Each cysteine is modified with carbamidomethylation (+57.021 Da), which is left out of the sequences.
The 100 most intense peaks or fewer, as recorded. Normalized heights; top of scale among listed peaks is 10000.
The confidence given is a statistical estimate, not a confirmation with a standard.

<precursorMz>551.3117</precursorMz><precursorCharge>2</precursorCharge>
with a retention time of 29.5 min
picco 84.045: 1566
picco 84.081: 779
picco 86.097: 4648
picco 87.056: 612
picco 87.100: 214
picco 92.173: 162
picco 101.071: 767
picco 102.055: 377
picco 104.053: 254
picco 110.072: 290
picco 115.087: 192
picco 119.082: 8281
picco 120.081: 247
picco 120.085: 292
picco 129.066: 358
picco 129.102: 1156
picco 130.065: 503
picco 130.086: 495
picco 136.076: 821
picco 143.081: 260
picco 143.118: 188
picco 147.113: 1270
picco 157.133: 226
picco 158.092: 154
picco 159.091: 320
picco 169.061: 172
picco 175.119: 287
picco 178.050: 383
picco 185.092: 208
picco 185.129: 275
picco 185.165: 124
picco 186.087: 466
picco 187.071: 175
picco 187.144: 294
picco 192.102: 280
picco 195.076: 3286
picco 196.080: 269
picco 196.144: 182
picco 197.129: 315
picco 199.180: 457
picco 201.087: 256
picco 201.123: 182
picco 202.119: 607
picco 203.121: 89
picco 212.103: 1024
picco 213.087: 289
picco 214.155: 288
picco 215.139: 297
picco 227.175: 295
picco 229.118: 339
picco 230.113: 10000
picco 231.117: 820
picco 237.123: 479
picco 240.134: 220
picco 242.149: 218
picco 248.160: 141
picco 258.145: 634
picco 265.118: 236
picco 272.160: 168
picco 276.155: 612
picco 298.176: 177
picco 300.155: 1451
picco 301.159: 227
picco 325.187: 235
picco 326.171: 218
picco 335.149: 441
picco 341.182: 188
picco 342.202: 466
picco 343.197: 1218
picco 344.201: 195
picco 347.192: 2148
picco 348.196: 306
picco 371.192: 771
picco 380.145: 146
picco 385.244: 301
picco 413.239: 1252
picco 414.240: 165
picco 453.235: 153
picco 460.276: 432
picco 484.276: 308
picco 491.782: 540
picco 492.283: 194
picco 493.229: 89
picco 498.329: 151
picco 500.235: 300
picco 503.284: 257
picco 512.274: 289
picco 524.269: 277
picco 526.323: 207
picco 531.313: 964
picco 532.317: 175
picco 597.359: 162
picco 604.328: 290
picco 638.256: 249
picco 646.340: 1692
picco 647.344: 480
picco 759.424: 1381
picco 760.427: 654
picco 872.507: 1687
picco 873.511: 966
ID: TQLIDAIAEK - very strong
Chemical formula: C48H84N12O17
Calculated monoisotopic mass: 1100.6077 Da
Precursor error: +1.0 ppm
Explained intensity: 65%
Protein match: DNA-binding protein HU-alpha (hupA, B6ENB2)
Taxon: Aliivibrio salmonicida
Fragment assignments:
230.113 → b2
86.097 → imm. L/I
347.192 → y3
646.340 → y6
872.507 → y8
84.045 → imm. E-H2O
300.155 → internal IDA
759.424 → y7
147.113 → y1
413.239 → internal LIDA
343.197 → b3
129.102 → y1-H2O
212.103 → b2-H2O
873.511 → y8 13C
531.313 → y5
231.117 → b2 13C
84.081 → imm. K-NH3
371.192 → internal DAIA
101.071 → imm. Q
760.427 → y7 13C
258.145 → y2-H2O
276.155 → y2
202.119 → a2
491.782 → y9-H2O^2
130.086 → y1-NH3
647.344 → y6 13C
342.202 → internal LID
199.180 → internal LI-CO
460.276 → y4
102.055 → imm. E
229.118 → internal ID
348.196 → y3 13C
227.175 → internal LI
213.087 → b2-NH3
214.155 → internal QL-CO
185.129 → internal AI
201.087 → internal AE
325.187 → b3-H2O
301.159 → internal IDA 13C
157.133 → internal AI-CO
326.171 → b3-NH3
242.149 → internal QL
87.100 → imm. L/I 13C
344.201 → b3 13C
492.283 → y9-H2O^2 13C
201.123 → internal ID-CO
187.071 → internal DA
532.317 → y5 13C
414.240 → internal LIDA 13C
203.121 → a2 13C
Probable co-eluting peptide: YTDLWNNAATGPTTK (3+), giving y2 248.160, b2 265.118, b3 380.145, b4 493.229, y5 503.284, y6 604.328

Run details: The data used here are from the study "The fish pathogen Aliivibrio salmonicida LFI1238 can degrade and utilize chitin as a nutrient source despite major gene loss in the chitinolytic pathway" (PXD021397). Sample species: Aliivibrio salmonicida LFI1238. Experimental condition: strain: LFI1238; medium: minimal medium with 1% beta-chitin as sole carbon source; time: mid-exponential phase. Cleavage enzyme: trypsin. Spectra were recorded on Q Exactive using HCD fragmentation.